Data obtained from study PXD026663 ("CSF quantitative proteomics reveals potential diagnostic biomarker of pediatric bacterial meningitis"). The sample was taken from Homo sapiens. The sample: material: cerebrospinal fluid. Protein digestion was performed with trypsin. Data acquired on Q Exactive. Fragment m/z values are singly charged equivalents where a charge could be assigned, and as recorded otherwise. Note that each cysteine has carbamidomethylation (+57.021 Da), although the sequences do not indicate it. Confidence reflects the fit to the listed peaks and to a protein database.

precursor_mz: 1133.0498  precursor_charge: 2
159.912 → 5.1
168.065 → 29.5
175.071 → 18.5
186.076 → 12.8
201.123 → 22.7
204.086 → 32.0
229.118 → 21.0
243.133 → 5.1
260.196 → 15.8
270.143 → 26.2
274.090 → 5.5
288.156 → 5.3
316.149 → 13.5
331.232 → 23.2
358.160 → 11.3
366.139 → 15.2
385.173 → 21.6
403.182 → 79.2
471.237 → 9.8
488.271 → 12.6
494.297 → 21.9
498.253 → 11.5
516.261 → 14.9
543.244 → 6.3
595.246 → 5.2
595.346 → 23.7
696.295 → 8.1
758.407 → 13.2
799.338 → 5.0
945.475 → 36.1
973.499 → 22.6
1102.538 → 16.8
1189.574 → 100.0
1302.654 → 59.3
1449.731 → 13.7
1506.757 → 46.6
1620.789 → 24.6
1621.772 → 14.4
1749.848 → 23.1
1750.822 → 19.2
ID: SSIDIENGFISESQYTYALK - secure
Calculated monoisotopic mass: 2264.0849 Da; Explained intensity: 77%; Cleavages seen: 16 of 19; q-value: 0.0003; Species: Homo sapiens
Marked peaks:
159.912 → 5.1 none
168.065 → 29.5 none
175.071 → 18.5 b2
186.076 → 12.8 none
201.123 → 22.7 SI internal
204.086 → 32.0 none
229.118 → 21.0 ID internal
243.133 → 5.1 IE internal
260.196 → 15.8 y2
270.143 → 26.2 b3-H2O
274.090 → 5.5 none
288.156 → 5.3 b3
316.149 → 13.5 SID internal
331.232 → 23.2 y3
358.160 → 11.3 DIE internal
366.139 → 15.2 none
385.173 → 21.6 b4-H2O
403.182 → 79.2 b4
471.237 → 9.8 none
488.271 → 12.6 a5
494.297 → 21.9 y4
498.253 → 11.5 b5-H2O
516.261 → 14.9 b5
543.244 → 6.3 none
595.246 → 5.2 none
595.346 → 23.7 y5
696.295 → 8.1 none
758.407 → 13.2 y6
799.338 → 5.0 b8-NH3
945.475 → 36.1 none
973.499 → 22.6 y8
1102.538 → 16.8 y9
1189.574 → 100.0 y10
1302.654 → 59.3 y11
1449.731 → 13.7 y12
1506.757 → 46.6 y13
1620.789 → 24.6 y14
1621.772 → 14.4 none
1749.848 → 23.1 y15
1750.822 → 19.2 none